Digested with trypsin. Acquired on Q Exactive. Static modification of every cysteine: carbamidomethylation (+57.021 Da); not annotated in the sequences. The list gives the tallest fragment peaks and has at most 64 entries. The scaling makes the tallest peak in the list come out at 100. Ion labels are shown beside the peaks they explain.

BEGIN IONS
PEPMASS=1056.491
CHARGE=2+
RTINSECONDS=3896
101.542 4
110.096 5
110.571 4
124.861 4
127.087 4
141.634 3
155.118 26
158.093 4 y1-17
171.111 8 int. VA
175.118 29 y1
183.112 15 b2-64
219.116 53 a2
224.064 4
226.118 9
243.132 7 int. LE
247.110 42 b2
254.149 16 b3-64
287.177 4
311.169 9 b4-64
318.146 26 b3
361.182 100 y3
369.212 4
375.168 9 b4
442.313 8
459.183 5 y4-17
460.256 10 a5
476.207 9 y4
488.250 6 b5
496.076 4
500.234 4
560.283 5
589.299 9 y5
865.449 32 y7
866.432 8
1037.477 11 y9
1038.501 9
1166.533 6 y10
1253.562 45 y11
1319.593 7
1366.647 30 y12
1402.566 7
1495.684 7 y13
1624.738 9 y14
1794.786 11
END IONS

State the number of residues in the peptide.
A total of 19 residues.

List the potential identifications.
M(ox)VAGLEEISEGDLYIDGER (confidence 0.99)

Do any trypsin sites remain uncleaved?
It has none.

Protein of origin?
ABC transporter domain-containing protein (HMPREF9195_02272, A0AA87NKU6, Treponema medium), residues 49 to 67.

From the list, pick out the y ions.
y1, y3, y4, y5, y7, y9, y10, y11, y12, y13 and y14.